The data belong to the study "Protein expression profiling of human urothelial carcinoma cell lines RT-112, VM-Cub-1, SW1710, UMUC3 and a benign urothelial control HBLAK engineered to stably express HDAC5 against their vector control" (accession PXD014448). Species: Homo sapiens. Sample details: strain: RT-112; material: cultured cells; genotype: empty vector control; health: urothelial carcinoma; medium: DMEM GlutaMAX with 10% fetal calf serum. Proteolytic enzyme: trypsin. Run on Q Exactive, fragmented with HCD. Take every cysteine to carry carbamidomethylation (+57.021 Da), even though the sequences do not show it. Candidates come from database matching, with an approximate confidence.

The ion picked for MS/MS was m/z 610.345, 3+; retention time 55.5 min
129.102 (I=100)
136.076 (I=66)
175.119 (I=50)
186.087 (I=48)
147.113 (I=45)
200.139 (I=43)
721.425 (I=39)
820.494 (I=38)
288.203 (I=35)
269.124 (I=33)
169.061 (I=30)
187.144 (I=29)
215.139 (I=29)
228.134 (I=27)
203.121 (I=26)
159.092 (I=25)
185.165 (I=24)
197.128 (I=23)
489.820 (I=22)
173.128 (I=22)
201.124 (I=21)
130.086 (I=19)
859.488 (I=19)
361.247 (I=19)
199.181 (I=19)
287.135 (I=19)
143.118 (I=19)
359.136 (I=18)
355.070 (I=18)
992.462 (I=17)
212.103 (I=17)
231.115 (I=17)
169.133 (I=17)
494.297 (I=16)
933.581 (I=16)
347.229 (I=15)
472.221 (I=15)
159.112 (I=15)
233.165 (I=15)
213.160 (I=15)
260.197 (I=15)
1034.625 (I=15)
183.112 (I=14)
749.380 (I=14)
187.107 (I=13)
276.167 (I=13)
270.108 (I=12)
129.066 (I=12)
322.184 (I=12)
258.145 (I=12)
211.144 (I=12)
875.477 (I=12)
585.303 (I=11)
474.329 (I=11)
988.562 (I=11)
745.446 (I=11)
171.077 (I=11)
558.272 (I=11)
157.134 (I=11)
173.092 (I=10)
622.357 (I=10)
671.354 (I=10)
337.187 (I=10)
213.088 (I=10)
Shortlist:
* AKPNM[Oxidation]IISVNGDVITIK, 98%
Modifications: oxidation on M5 | Elemental formula: C80H141N21O25S | Theoretical neutral mass: 1828.0128 Da | Matched intensity: 23% | Bond coverage: 9 of 16 | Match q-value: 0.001 | Source protein: Fatty acid-binding protein, adipocyte (FABP4, P15090) | Protein positions: 37-53 | Neutral mass: 1828.013 Da
Marked peaks:
129.102 (I=100) <y1-H2O>
136.076 (I=66) <unassigned>
175.119 (I=50) <unassigned>
186.087 (I=48) <unassigned>
147.113 (I=45) <y1>
200.139 (I=43) <b2>
721.425 (I=39) <unassigned>
820.494 (I=38) <unassigned>
288.203 (I=35) <unassigned>
269.124 (I=33) <unassigned>
169.061 (I=30) <unassigned>
187.144 (I=29) <unassigned>
215.139 (I=29) <unassigned>
228.134 (I=27) <unassigned>
203.121 (I=26) <unassigned>
159.092 (I=25) <unassigned>
185.165 (I=24) <unassigned>
197.128 (I=23) <unassigned>
489.820 (I=22) <unassigned>
173.128 (I=22) <unassigned>
201.124 (I=21) <unassigned>
130.086 (I=19) <y1-NH3>
859.488 (I=19) <y8>
361.247 (I=19) <y3>
199.181 (I=19) <unassigned>
287.135 (I=19) <unassigned>
143.118 (I=19) <unassigned>
359.136 (I=18) <unassigned>
355.070 (I=18) <unassigned>
992.462 (I=17) <unassigned>
212.103 (I=17) <unassigned>
231.115 (I=17) <unassigned>
169.133 (I=17) <unassigned>
494.297 (I=16) <unassigned>
933.581 (I=16) <unassigned>
347.229 (I=15) <unassigned>
472.221 (I=15) <unassigned>
159.112 (I=15) <unassigned>
233.165 (I=15) <unassigned>
213.160 (I=15) <unassigned>
260.197 (I=15) <y2>
1034.625 (I=15) <unassigned>
183.112 (I=14) <b2-NH3>
749.380 (I=14) <unassigned>
187.107 (I=13) <unassigned>
276.167 (I=13) <unassigned>
270.108 (I=12) <unassigned>
129.066 (I=12) <unassigned>
322.184 (I=12) <unassigned>
258.145 (I=12) <unassigned>
211.144 (I=12) <unassigned>
875.477 (I=12) <unassigned>
585.303 (I=11) <unassigned>
474.329 (I=11) <y4>
988.562 (I=11) <unassigned>
745.446 (I=11) <y7>
171.077 (I=11) <unassigned>
558.272 (I=11) <b5>
157.134 (I=11) <unassigned>
173.092 (I=10) <unassigned>
622.357 (I=10) <unassigned>
671.354 (I=10) <b6>
337.187 (I=10) <unassigned>
213.088 (I=10) <unassigned>